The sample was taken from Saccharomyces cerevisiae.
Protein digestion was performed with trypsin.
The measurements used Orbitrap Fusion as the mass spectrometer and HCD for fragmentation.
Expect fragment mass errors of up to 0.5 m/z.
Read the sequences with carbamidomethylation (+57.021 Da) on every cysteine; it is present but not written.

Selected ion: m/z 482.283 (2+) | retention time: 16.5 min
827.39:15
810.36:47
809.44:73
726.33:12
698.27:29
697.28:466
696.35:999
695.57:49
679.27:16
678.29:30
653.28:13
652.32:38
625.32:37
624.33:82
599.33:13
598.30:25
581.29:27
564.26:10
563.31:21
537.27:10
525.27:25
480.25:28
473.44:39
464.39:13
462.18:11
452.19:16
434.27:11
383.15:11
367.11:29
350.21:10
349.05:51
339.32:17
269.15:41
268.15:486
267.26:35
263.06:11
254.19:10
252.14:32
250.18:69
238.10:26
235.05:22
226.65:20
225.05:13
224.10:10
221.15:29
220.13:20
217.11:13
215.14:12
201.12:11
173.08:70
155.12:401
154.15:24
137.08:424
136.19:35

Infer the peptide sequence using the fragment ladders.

The precursor is at m/z 482.283, its charge is 2+, and its neutral mass is 962.551 Da.

b ladder (N-terminus first), start = proton (1.007):
b ion 238.10: +237.09 = a stretch of undetermined residues
b ion 367.11: +129.01 = E
b ion 480.25: +113.14 = L/I
b ion 581.29: +101.04 = T
b ion 696.35: +115.06 = D
b ion 809.44: +113.09 = L/I
(MH+ - H2O) less the final b ion: 136.11 = a stretch of undetermined residues

Together the steps give [gap 237.09]ELTDL[gap 136.11], with each open stretch written as its mass. Read L as L or I.

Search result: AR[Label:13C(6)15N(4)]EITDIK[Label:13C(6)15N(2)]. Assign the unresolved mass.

237.09: AR[Label:13C(6)15N(4)], 237.146 by calculation
136.11: K[Label:13C(6)15N(2)], 136.109 by calculation
Total: 962.552 Da calculated, 962.551 Da from the precursor.

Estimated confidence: very high, 99%
Fragment matches: {"y1-H2O": 137.08, "y1": 155.12, "b2-NH3": 221.15, "b2": 238.10, "y2-H2O": 250.18, "y2": 268.15, "b3": 367.11, "p-H2O++": 473.44, "b4": 480.25, "b5-H2O": 563.31, "b5": 581.29, "b6-H2O": 678.29, "b6": 696.35, "b6 M+1": 697.28, "b7": 809.44, "b7 M+1": 810.36}